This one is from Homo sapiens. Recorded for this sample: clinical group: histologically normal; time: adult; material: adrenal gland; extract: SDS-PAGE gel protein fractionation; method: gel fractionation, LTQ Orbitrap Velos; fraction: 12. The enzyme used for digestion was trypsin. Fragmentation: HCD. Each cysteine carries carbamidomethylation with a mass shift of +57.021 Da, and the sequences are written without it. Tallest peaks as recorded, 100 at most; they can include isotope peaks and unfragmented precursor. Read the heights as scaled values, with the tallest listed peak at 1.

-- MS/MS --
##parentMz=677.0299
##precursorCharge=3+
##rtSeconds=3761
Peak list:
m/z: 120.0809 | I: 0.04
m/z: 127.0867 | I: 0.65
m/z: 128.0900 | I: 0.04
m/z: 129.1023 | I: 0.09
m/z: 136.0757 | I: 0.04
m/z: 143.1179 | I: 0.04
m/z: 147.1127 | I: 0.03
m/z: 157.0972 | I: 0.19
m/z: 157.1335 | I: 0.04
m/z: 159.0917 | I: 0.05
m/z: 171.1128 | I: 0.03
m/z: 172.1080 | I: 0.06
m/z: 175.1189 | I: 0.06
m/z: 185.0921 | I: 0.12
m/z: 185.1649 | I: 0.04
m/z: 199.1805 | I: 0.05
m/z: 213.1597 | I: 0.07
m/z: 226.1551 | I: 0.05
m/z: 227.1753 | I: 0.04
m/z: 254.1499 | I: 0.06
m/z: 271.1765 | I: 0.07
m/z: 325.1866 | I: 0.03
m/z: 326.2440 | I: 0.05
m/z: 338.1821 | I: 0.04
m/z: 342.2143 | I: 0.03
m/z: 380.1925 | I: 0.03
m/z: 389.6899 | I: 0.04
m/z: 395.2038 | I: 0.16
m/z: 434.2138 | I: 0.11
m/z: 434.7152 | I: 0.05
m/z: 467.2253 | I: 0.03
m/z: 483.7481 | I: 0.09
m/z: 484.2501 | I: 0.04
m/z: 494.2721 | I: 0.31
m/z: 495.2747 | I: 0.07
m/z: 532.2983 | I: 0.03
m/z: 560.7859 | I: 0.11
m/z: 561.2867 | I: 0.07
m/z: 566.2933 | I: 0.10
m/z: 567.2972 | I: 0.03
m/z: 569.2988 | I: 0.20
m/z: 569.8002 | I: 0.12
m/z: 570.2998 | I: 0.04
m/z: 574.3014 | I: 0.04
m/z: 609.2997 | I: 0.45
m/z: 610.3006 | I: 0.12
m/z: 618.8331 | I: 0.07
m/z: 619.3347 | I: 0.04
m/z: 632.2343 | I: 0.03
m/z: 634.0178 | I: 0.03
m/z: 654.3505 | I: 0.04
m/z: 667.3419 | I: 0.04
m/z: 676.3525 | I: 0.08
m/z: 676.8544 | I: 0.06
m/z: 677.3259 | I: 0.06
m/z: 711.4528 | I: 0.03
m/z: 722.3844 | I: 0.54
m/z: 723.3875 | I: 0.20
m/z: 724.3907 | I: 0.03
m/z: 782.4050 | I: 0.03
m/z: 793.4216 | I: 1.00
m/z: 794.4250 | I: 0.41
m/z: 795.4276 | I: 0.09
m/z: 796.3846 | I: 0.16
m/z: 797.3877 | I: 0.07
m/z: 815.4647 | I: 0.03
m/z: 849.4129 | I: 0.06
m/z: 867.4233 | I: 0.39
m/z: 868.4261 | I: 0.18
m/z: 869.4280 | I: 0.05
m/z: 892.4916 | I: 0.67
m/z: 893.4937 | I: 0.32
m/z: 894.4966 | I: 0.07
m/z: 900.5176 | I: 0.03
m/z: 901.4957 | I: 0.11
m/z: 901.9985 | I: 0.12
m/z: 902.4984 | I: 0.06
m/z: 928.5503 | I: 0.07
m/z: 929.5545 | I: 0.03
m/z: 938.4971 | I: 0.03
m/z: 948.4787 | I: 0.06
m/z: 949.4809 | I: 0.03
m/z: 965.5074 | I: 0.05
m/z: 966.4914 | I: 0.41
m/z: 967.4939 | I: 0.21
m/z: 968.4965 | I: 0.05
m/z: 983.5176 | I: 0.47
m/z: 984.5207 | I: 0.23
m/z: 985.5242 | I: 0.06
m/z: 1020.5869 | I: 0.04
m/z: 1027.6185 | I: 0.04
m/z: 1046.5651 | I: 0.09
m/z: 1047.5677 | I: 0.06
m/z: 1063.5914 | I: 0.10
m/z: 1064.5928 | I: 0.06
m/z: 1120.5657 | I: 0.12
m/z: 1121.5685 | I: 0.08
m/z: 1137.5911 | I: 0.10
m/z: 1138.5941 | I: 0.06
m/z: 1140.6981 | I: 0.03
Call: SPPGQVTEAVK(+43.01)VAIDVGYR
Probability: 99%
Mods: carbamylation on K11
Calculated monoisotopic mass: 2028.0640 Da
Taxon: Homo sapiens
Observed mass: 2028.068 Da
Labelled peaks:
ion	m/z
imm. Y	136.0757
internal-AV-CO	143.1179
a2+	157.0972
internal-AV	171.1128
y1+	175.1189
b2+	185.0921
a3+	254.1499
internal-VK(+43.01)	271.1765
y2+	338.1821
internal-AVK(+43.01)	342.2143
internal-PPGQ	380.1925
y3+	395.2038
b5+	467.2253
y4+	494.2721
y4+ M+1	495.2747
y9++	532.2983
b11-NH3++	560.7859
b11-NH3++ M+1	561.2867
b6+	566.2933
b6+ M+1	567.2972
b11++	569.2988
b11++ M+1	569.8002
b11++ M+2	570.2998
y5+	609.2997
y5+ M+1	610.3006
b12++	618.8331
b12++ M+1	619.3347
b13++	654.3505
b7+	667.3419
y6+	722.3844
y6+ M+1	723.3875
y6+ M+2	724.3907
y7+	793.4216
y7+ M+1	794.4250
y7+ M+2	795.4276
b8+	796.3846
b8+ M+1	797.3877
b9-H2O+	849.4129
b9+	867.4233
b9+ M+1	868.4261
b9+ M+2	869.4280
y8+	892.4916
y8+ M+1	893.4937
y8+ M+2	894.4966
a10+	938.4971
b10-H2O+	948.4787
b10-H2O+ M+1	949.4809
b10+	966.4914
b10+ M+1	967.4939
b10+ M+2	968.4965
y9-NH3+	1046.5651
y9-NH3+ M+1	1047.5677
y9+	1063.5914
y9+ M+1	1064.5928
b11-NH3+	1120.5657
b11-NH3+ M+1	1121.5685
b11+	1137.5911
b11+ M+1	1138.5941